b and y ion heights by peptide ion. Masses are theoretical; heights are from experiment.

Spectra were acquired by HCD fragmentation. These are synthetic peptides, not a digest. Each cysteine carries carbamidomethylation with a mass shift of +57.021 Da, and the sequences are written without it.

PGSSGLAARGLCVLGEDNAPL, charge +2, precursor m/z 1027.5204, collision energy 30
[229.155, 100] [y2] [1339.715, 26] [b14] [820.907, 23] [b17²⁺] [877.928, 19] [b18²⁺] [613.819, 17] [b13²⁺] [913.447, 17] [b19²⁺] [1226.631, 15] [b13] [1825.886, 15] [b19]
[1640.806, 13] [b17] [564.285, 13] [b12²⁺] [763.393, 8] [b16²⁺] [967.532, 8] [b11] [300.192, 8] [y3] [155.081, 7] [b2] [670.361, 6] [b14²⁺] [797.426, 6] [b9]
[1525.779, 5] [b16] [641.325, 5] [b8] [242.114, 4] [b3] [1754.849, 4] [b18] [1396.737, 4] [b15] [961.973, 3] [b20²⁺] [499.251, 3] [b6]

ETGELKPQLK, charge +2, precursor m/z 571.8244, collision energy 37
[485.308, 100] [y4] [147.113, 41] [y1] [613.403, 22] [y5] [912.551, 20] [y8] [260.197, 16] [y2] [456.779, 14] [y8²⁺] [726.487, 14] [y6] [507.303, 13] [y9²⁺]
[288.119, 11] [b3] [231.098, 7] [b2]

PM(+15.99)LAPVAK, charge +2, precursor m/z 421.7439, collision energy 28
[147.113, 100] [y1] [598.392, 73] [y6] [245.095, 49] [b2] [429.217, 48] [b4] [625.338, 44] [b6] [745.428, 40] [y7] [218.150, 36] [y2] [485.308, 32] [y5]
[696.375, 27] [b7] [414.271, 26] [y4]

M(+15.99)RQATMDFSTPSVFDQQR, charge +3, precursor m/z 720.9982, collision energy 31
[976.485, 100] [y8] [693.331, 55] [y5] [850.355, 47] [b7] [488.746, 39] [y8²⁺] [879.432, 32] [y7] [431.236, 24] [y3] [175.119, 24] [y1] [546.263, 18] [y4]
[792.400, 17] [y6] [425.681, 17] [b7²⁺] [735.328, 16] [b6] [1185.503, 15] [b10] [539.270, 14] [y9²⁺] [604.287, 13] [b5] [997.423, 13] [b8] [1077.532, 10] [y9]
[1084.455, 9] [b9] [1007.476, 8] [y17²⁺] [503.239, 7] [b4]

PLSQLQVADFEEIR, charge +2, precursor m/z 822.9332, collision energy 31
[879.421, 100] [y7] [1106.548, 97] [y9] [978.489, 82] [y8] [211.144, 68] [b2] [1219.632, 66] [y10] [175.119, 64] [y1] [1434.722, 56] [y12] [693.357, 49] [y5]
[426.235, 47] [b4] [808.384, 42] [y6] [298.176, 40] [b3] [288.203, 30] [y2] [667.377, 23] [b6] [539.319, 22] [b5] [1347.690, 15] [y11] [546.288, 12] [y4]
[417.246, 11] [y3] [440.214, 11] [y7²⁺]

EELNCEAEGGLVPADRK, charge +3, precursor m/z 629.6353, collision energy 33
[586.331, 100] [y5] [293.669, 26] [y5²⁺] [912.526, 14] [y9] [685.399, 13] [y6] [259.092, 12] [b2] [303.214, 9] [y2] [758.365, 7] [y14²⁺] [701.343, 7] [y13²⁺]
[489.278, 6] [y4] [1041.569, 5] [y10] [1112.606, 5] [y11] [814.907, 4] [y15²⁺] [556.807, 4] [y11²⁺] [1089.415, 4] [b10] [621.328, 4] [y12²⁺] [855.505, 4] [y8]
[456.767, 3] [y9²⁺] [343.203, 3] [y6²⁺] [798.483, 2] [y7] [418.241, 2] [y3] [846.330, 2] [b7] [646.250, 2] [b5] [147.113, 2] [y1] [521.288, 2] [y10²⁺]
[486.219, 1] [b4] [372.177, 1] [b3] [1241.648, 1] [y12] [775.293, 1] [b6] [1202.499, 1] [b11]

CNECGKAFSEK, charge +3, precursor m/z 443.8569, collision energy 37
[581.293, 100] [y5] [147.113, 93] [y1] [363.187, 85] [y3] [510.256, 63] [y4] [766.409, 36] [y7] [463.724, 29] [y8²⁺] [275.081, 29] [b2] [276.155, 27] [y2]
[404.123, 24] [b3] [926.440, 16] [y8] [383.708, 14] [y7²⁺] [709.388, 9] [y6] [355.198, 5] [y6²⁺] [255.632, 4] [y4²⁺] [621.176, 4] [b5] [585.266, 4] [y10²⁺]

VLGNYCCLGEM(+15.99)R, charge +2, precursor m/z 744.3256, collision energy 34
[175.119, 100] [y1] [508.218, 77] [y4] [213.160, 69] [b2] [781.333, 60] [y6] [941.364, 50] [y7] [1275.491, 38] [y10] [322.154, 37] [y2] [621.302, 33] [y5]
[1104.427, 23] [y8] [270.181, 19] [b3] [547.287, 16] [b5]

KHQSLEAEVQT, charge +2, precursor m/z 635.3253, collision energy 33
[923.458, 100] [b8] [462.233, 69] [b8²⁺] [1022.527, 55] [b9] [248.124, 32] [y2] [794.416, 28] [b7] [397.711, 24] [b7²⁺] [511.767, 21] [b9²⁺] [723.378, 20] [b6]
[120.066, 15] [y1] [266.161, 15] [b2] [394.220, 13] [b3] [594.336, 12] [b5] [575.796, 8] [b10²⁺] [362.193, 7] [b6²⁺] [481.252, 5] [b4] [347.193, 5] [y3]
[1150.585, 3] [b10] [876.431, 1] [y8]

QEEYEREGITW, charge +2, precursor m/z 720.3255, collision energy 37
[205.097, 100] [y1] [1182.543, 63] [y9] [306.145, 62] [y2] [1053.500, 35] [y8] [761.394, 29] [y6] [890.437, 20] [y7] [258.108, 16] [b2] [1021.422, 16] [b8]
[1311.585, 12] [y10]

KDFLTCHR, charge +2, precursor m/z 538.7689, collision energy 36
[833.409, 100] [y6] [948.436, 93] [y7] [175.119, 86] [y1] [573.256, 67] [y4] [686.340, 65] [y5] [244.129, 41] [b2] [312.178, 11] [y2]